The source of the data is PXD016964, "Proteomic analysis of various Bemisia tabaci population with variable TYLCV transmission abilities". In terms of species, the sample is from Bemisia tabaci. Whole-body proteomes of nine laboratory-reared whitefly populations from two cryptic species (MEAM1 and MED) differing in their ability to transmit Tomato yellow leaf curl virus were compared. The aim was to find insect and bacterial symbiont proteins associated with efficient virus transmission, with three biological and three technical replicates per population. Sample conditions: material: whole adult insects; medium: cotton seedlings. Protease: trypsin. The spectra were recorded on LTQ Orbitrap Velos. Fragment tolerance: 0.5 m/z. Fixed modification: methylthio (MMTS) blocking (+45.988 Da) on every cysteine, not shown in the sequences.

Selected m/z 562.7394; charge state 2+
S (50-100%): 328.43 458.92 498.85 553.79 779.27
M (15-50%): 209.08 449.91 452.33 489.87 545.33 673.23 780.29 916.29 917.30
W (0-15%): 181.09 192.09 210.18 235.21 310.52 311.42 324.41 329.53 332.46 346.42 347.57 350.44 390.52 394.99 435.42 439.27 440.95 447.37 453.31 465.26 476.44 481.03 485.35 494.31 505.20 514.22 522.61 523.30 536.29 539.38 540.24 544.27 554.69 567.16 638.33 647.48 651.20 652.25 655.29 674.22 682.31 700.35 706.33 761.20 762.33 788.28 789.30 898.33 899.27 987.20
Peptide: HAHPDDCRK
Conf.: 99%
Error: -0.8 ppm | Intensity explained: 64% | Bonds covered: 7 of 8 | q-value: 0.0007 | Protein: Chitin-binding type-2 domain-containing protein (BEMITA_LOCUS8947, A0A9P0AEP4) | Protein positions: 176-184 | Protein's organism: Bemisia tabaci | Precursor neutral mass: 1123.464 Da | Order not fixed by the main ion series: C7-R8
What each peak is:
181.09,a2
209.08,b2
449.91,y7-H2O 2+
452.33,y3
453.31,y3 isotope
458.92,y7 2+
489.87,b8 2+
494.31,y8 2+
540.24,b5-H2O
553.79,precursor-H2O 2+
567.16,y4
655.29,b6-H2O
673.23,b6
674.22,b6 isotope
682.31,y5
761.20,y6-H2O
779.27,y6
780.29,y6 isotope
898.33,y7-H2O
916.29,y7
917.30,y7 isotope